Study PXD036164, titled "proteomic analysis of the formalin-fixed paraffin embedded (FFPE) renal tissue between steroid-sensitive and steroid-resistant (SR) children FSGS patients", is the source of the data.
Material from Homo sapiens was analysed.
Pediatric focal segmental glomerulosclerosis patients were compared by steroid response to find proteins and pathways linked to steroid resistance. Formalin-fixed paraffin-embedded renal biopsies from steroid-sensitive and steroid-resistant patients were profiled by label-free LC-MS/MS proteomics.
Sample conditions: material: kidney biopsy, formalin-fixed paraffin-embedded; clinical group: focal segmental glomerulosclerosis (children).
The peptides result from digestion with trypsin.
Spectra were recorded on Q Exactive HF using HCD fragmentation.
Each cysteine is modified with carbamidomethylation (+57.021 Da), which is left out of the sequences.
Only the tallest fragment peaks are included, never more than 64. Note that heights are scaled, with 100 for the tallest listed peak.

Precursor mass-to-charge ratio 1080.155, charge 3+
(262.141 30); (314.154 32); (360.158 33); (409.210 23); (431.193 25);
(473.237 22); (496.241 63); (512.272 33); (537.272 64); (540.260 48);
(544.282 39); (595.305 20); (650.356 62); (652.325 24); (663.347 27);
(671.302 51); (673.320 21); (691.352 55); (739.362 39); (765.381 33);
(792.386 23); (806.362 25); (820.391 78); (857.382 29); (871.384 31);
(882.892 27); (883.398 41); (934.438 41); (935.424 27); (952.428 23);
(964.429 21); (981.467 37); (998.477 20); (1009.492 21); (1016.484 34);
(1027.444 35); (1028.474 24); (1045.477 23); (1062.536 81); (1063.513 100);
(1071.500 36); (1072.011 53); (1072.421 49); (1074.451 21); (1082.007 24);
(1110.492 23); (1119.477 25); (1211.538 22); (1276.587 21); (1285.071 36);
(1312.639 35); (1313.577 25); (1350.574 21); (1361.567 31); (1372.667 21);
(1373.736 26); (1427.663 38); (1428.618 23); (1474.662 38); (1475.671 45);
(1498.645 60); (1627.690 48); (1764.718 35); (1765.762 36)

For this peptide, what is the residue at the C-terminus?
That is lysine (K).

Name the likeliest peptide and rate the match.
MTVAHMWFDNQIHEADTTENQSGVSFDK - high, 99%

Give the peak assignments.
| m/z | ion |
|---|---|
| 262.141 | y2 |
| 409.210 | y3 |
| 496.241 | y4 |
| 595.305 | y5 |
| 652.325 | y6 |
| 739.362 | y7 |
| 981.467 | y9 |
| 1110.492 | y10 |
| 1211.538 | y11 |
| 1498.645 | y14 |
| 1627.690 | y15 |
| 882.892 | y16++ |
| 540.260 | b5 |
| 671.302 | b6 |
| 857.382 | b7 |
| 1119.477 | b9 |
| 1361.567 | b11 |
| 1474.662 | b12 |
| 806.362 | b13++ |
| 964.429 | y9-NH3 |
| 314.154 | b3-H2O |
| 1285.071 | b22-H2O++ |
| 1313.577 | b23-H2O++ |
| 1074.451 | parent-NH3+++ |
| 883.398 | y16++ 13C |
| 1475.671 | b12 13C |

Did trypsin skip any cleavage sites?
No.

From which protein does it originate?
Sodium/potassium-transporting ATPase subunit alpha-1 (ATP1A1, P05023), residues 386 to 413.

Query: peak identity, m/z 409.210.
m/z 409.210 represents y3, namely the last 3 residues (FDK), charge 1+.